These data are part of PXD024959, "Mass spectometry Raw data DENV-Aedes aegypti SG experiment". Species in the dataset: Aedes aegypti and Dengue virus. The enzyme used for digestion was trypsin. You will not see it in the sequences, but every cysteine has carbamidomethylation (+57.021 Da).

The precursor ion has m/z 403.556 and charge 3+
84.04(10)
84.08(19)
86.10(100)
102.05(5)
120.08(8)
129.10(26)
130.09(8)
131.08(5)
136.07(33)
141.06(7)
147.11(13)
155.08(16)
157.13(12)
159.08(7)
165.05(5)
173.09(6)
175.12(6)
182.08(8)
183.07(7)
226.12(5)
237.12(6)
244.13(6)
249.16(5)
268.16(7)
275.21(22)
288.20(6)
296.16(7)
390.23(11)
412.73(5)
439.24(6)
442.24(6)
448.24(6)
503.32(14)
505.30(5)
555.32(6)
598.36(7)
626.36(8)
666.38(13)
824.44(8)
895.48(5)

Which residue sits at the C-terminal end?
Lysine (K).

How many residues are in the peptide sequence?
Number of residues: 11.

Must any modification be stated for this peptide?
The answer is no.

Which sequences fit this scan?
{"EAIAGTYIDKK": 0.99}

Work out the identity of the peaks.
147.11 = y1 +K; 275.21 = y2 +K; 390.23 = y3 +D; 503.32 = y4 +I; 666.38 = y5 +Y; 824.44 = y7 +GT; 412.73 = y7²⁺; 895.48 = y8 +A; 448.24 = y8²⁺; 129.10 = y1-H2O; 130.09 = y1-NH3; 439.24 = y8-H2O²⁺; 183.07 = b2-H2O; 296.16 = b3-H2O; 102.05 = a1; 173.09 = a2; 131.08 = GT-CO internal; 141.06 = GT-H2O internal; 159.08 = GT internal; 244.13 = DK internal; 84.04 = imm. E-H2O; 84.08 = imm. K-NH3; 86.10 = imm. L/I; 136.07 = imm. Y

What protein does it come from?
Small ribosomal subunit protein uS17 (AaeL_AAEL002372, Q17IE2, Aedes aegypti), residues 43 to 53.

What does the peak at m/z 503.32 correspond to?
Identity of m/z 503.32: y4 - the last 4 residues (IDKK), charge 1+.